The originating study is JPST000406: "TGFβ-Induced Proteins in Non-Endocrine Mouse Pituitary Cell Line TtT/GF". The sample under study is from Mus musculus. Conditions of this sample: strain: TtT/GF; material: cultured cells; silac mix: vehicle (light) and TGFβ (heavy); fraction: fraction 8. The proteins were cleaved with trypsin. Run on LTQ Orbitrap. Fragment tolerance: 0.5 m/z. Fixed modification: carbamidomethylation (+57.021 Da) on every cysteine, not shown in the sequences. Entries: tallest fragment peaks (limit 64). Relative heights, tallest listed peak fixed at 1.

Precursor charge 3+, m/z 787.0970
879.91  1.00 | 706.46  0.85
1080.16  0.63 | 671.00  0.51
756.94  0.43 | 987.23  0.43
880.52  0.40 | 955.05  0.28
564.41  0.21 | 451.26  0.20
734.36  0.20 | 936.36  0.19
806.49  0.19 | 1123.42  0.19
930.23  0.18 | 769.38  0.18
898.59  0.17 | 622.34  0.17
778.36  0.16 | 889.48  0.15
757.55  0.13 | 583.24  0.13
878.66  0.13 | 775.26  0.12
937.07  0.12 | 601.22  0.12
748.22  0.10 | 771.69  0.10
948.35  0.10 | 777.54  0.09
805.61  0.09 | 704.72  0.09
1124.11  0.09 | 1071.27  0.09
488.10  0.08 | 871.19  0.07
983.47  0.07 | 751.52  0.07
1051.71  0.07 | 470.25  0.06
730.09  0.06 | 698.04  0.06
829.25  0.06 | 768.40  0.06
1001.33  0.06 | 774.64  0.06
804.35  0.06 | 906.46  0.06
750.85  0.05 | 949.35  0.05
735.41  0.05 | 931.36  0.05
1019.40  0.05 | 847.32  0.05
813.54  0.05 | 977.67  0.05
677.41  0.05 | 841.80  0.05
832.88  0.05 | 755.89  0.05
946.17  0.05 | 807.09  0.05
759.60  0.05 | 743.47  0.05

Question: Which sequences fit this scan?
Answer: ISGETIFVTAPHEATAGIIGVNR[+6.0201] (0.99)

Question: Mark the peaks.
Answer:
ion	m/z
y17++	879.91
y14++	706.46
y21++	1080.16
y13++	671.00
y15++	756.94
y19++	987.23
b19++	955.05
y5	564.41
y4	451.26
y7	734.36
y18++	936.36
y16++	806.49
y22++	1123.42
b18++	898.59
y12++	622.34
b15++	778.36
y9-NH3 or b18-H2O++	889.48
b6-H2O	583.24
b6	601.22
b7 or y15-H2O++	748.22
b9	948.35
y8	805.61
y21-H2O++	1071.27
b5	488.10
b20++	983.47
y20++	1051.71
b5-H2O	470.25
y9	906.46
b9 13C	949.35
y7 13C	735.41
b10	1019.40
b8	847.32
b16++	813.54
y10	977.67
y6	677.41

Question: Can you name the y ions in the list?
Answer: y4, y5, y6, y7, y8, y9, y10, y12, y13, y14, y15, y16, y17, y18, y19, y20, y21 and y22.

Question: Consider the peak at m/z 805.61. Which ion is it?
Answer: You are looking at y8 at m/z 805.61, which corresponds to the last 8 residues (AGIIGVNR), charge 1+.